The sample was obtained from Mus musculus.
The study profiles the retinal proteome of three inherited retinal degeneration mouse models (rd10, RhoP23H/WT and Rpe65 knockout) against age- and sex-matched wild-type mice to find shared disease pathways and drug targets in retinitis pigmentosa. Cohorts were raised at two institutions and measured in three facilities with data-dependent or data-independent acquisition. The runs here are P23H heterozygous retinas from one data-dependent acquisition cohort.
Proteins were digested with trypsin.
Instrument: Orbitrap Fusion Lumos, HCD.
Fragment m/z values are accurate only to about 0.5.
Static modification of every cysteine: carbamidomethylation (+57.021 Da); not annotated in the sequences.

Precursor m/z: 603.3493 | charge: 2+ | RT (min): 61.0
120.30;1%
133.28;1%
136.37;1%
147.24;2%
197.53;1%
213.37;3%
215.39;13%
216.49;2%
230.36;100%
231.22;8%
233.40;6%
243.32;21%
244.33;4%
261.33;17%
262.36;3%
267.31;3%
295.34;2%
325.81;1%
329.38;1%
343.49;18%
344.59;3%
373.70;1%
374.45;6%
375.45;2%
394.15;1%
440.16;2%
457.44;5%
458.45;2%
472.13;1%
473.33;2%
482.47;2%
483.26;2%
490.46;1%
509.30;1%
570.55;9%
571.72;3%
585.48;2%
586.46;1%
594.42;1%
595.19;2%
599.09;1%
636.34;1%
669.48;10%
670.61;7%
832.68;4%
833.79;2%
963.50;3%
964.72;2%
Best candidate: IQSGSFLVLNK
Certainty: 0.90
Runners-up: none found
Monoisotopic mass: 1204.6816 Da; Intensity explained: 19%; Bonds covered: 3 of 10; Order taken from the database: I1-V8
Assignments: y2-H2O 243.32 | y2 261.33 | y3 374.45 | b8 832.68 | y1 147.24 | b8 13C 833.79 | y3 13C 375.45